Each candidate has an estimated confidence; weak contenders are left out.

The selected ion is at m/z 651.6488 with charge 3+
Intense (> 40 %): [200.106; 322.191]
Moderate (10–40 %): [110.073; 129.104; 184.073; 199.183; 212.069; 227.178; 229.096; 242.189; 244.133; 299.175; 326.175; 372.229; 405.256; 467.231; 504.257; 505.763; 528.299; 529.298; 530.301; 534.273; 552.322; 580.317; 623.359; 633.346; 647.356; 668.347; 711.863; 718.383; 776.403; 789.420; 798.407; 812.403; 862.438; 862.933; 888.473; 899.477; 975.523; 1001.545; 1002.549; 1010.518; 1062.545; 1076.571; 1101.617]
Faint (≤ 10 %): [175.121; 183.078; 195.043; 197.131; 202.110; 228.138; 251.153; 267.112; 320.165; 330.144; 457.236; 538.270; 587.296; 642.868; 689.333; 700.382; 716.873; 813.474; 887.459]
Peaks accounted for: 322.191 -> y2 | 229.096 -> b2 | 1010.518 -> y8 | 668.347 -> y11++ | 212.069 -> b2-NH3 | 505.763 -> y8++ | 862.933 -> y15++ | 534.273 -> y4 | 812.403 -> y14++ | 711.863 -> y12++ | 326.175 -> PVE internal | 647.356 -> y5 | 110.073 -> H immonium | 776.403 -> y6 | 689.333 -> PVEPHE internal | 175.121 -> y1 | 330.144 -> b3 | 457.236 -> y7++
Sequence: NNTSNSPVEPHELPDFR (firm)
Modifications: none
Chemical formula: C83H125N25O30
Monoisotopic mass: 1951.9024 Da
Mass error: +11.3 ppm
Intensity explained: 36%
Cleavages seen: 11 of 16
Observed mass: 1951.925 Da
Order not fixed by the main ion series: S4-N5, P7-E9, P14-D15
Probably co-isolated: LLTSVAGNVSVDK [z=2] - 227.178 -> b2 | 718.383 -> y7 | 789.420 -> y8 | 975.523 -> y10 | 1076.571 -> y11

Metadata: Recorded for this sample: material: bacterial cells; medium: meat simulation medium; time: exponential growth phase. Digested with trypsin. Instrument = Q Exactive HF-X; fragmentation = HCD.